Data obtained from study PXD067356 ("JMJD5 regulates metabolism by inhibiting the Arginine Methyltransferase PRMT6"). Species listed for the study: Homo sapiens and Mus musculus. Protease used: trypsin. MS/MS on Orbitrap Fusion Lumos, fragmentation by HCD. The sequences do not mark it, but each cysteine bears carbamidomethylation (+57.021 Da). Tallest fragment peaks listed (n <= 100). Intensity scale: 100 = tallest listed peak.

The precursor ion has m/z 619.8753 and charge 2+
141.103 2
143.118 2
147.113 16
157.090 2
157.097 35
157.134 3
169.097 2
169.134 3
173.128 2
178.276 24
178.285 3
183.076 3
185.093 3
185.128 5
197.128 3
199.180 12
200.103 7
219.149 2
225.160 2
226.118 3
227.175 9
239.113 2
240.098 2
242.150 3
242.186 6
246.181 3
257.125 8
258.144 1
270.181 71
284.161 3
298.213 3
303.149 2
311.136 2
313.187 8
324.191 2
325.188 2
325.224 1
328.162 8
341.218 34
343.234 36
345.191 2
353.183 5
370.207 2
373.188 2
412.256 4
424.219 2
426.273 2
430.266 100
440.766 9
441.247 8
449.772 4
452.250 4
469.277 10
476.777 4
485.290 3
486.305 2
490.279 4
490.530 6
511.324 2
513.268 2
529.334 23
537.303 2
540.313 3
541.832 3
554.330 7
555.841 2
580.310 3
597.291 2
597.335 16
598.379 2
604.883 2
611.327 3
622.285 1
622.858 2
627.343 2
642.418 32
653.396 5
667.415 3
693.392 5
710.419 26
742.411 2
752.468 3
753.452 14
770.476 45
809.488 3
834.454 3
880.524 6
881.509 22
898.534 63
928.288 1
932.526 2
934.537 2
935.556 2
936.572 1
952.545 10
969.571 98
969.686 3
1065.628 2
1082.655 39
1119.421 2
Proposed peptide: (+43.01)-LLAQQLVSPVK
Posterior probability: 70%
Peak annotations:
  147.113 y1
  246.181 y2
  343.234 y3
  430.266 y4
  529.334 y5
  642.418 y6
  770.476 y7
  898.534 y8
  449.772 y8^2
  969.571 y9
  485.290 y9^2
  1082.655 y10
  541.832 y10^2
  157.097 b1
  270.181 b2
  341.218 b3
  469.277 b4
  597.335 b5
  710.419 b6
  809.488 b7
  325.224 y3-18
  412.256 y4-18
  511.324 y5-18
  752.468 y7-18
  753.452 y7-17
  880.524 y8-18
  881.509 y8-17
  440.766 y8-18^2
  952.545 y9-17
  476.777 y9-17^2
  1065.628 y10-17
  452.250 b4-17
  580.310 b5-17
  693.392 b6-17
  242.186 a2
  157.134 LA-28 internal
  169.134 PV-28 internal
  185.093 SP internal
  185.128 LA internal
  197.128 PV internal
  200.103 AQ internal
  242.150 QL internal
  257.125 QQ internal
  284.161 VSP internal
  313.187 LAQ internal
  328.162 AQQ internal
  370.207 QQL internal
  441.247 LAQQ internal